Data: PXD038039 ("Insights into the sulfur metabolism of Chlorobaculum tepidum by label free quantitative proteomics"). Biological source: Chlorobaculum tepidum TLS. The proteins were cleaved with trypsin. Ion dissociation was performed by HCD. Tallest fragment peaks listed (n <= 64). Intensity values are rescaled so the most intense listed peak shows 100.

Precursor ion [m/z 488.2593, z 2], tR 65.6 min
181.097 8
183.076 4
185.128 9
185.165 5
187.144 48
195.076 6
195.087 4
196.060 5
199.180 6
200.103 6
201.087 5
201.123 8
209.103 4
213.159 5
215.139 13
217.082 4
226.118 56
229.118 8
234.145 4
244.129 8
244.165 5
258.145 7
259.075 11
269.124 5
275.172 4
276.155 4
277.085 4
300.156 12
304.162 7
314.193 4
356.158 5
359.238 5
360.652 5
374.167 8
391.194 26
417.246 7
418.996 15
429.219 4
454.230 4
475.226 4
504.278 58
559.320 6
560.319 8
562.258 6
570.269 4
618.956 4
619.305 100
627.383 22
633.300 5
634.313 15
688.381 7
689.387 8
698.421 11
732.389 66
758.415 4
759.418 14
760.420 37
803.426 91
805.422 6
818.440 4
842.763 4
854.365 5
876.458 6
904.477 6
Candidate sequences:
- ATALDISER - secure
Formula: C40H70N12O16; Error: +0.8 ppm; Share of listed intensity explained: 55%; Source protein: diguanylate cyclase (CT1105, Q8KDE7); Protein positions: 329-337; Taxon: Chlorobaculum tepidum; Observed mass: 974.504 Da; Order not fixed by the main ion series: E8-R9
Matched peaks: 185.128 = int(AL) | 201.123 = int(IS) | 217.082 = int(SE) | 226.118 = b3-H2O | 229.118 = int(LD) | 244.129 = b3 | 300.156 = int(ALD) | 304.162 = y2 | 374.167 = y3-NH3 | 391.194 = y3 | 454.230 = b5-H2O | 504.278 = y4 | 619.305 = y5 | 732.389 = y6 | 803.426 = y7 | 904.477 = y8